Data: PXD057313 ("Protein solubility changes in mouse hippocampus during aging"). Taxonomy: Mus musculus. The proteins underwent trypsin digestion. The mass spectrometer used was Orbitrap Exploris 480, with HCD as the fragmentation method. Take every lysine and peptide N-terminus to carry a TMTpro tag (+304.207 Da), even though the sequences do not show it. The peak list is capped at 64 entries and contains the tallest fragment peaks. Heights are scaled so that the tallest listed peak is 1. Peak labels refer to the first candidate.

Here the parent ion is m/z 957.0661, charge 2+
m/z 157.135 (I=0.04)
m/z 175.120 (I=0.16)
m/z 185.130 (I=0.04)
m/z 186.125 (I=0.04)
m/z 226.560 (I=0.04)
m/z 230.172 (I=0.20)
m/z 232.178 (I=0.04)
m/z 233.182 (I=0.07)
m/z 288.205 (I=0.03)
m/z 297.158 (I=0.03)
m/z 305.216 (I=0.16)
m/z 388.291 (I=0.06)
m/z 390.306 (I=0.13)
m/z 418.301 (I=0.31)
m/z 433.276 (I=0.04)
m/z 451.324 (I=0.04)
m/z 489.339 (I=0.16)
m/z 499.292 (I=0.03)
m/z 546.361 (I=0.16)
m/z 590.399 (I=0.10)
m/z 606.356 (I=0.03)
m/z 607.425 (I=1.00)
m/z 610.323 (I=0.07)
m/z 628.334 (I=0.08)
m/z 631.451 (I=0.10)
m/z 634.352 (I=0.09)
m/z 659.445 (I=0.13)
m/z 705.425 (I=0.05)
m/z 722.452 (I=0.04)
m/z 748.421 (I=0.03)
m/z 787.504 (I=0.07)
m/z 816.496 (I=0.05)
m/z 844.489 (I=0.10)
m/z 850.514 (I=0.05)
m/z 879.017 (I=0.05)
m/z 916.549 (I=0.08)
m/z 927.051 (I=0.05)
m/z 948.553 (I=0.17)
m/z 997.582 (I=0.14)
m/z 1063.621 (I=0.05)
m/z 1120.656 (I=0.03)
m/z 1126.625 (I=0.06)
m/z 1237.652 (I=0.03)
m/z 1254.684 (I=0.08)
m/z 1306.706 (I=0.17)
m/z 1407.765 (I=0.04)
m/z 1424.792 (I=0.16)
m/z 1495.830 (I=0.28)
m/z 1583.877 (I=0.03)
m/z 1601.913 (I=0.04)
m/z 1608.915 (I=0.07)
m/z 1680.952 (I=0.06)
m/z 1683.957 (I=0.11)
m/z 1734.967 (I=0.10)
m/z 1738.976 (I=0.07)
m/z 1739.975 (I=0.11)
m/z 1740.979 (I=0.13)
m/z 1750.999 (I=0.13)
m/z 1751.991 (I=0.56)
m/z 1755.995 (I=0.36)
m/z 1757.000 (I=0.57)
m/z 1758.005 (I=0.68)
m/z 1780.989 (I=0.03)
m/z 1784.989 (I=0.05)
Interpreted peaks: 175.12 y1 +R, 607.43 y2 +K, 722.45 y3 +D, 850.51 y4 +Q, 997.58 y5 +F, 499.29 y5^2+, 1126.63 y6 +E, 1254.68 y7 +Q, 1424.79 y9 +GI, 1495.83 y10 +A, 748.42 y10^2+, 418.30 b1 +L, 489.34 b2 +A, 546.36 b3 +G, 659.45 b4 +I, 787.50 b5 +Q, 916.55 b6 +E, 1063.62 b7 +F, 1306.71 b9 +QD, 590.40 y2-17, 705.43 y3-17, 1237.65 y7-17, 1407.77 y9-17, 390.31 a1, 631.45 a4, 948.55 precursor-17^2+, 305.22 intact tag
Hits: {"LAGIQEFQDKR": "secure"}
Mods: only the fixed ones
Monoisotopic mass: 1912.1027 Da
Error: +7.8 ppm
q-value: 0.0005
Protein: Synaptojanin-1 (Synj1, Q8CHC4)
Protein's organism: Mus musculus
Order taken from the database: none